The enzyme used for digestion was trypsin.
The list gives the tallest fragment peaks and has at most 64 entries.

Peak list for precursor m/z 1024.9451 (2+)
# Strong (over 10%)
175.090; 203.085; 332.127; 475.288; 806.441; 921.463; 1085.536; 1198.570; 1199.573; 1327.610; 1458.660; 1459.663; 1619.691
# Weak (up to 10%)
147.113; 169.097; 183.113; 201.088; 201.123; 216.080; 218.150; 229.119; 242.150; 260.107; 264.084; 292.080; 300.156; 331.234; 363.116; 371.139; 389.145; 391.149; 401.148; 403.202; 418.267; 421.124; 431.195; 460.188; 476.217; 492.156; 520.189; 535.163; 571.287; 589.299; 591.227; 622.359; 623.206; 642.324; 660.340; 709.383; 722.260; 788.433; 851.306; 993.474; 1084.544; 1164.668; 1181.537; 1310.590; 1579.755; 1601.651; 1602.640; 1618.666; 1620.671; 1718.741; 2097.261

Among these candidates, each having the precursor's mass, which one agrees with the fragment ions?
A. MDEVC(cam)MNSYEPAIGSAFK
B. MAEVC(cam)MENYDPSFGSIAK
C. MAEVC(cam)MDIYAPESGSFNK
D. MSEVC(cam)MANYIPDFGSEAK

B.

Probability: 99%
Ion assignments: y1 (147.113); a2 (175.090); AE internal (201.088); y2-17 (201.123); b2 (203.085); y2 (218.150); EV internal (229.119); VC(cam) internal (260.107); C(cam)M-28 internal (264.084); C(cam)M internal (292.080); AEV internal (300.156); y3 (331.234); b3 (332.127); VC(cam)M internal (391.149); a4 (403.202); y4 (418.267); C(cam)ME internal (421.124); b4 (431.195); AEVC(cam) internal (460.188); y5 (475.288); PSFGS internal (476.217); EVC(cam)M internal (520.189); C(cam)MEN internal (535.163); PSFGSI internal (589.299); b5 (591.227); y6 (622.359); y7 (709.383); b6 (722.260); y8-18 (788.433); y8 (806.441); b7 (851.306); y9 (921.463); y10 (1084.544); y11-17 (1181.537); y11 (1198.570); y11 iso1 (1199.573); y12-17 (1310.590); y12 (1327.610); y13 (1458.660); y13 iso1 (1459.663); y14-17 (1601.651); y14 (1618.666)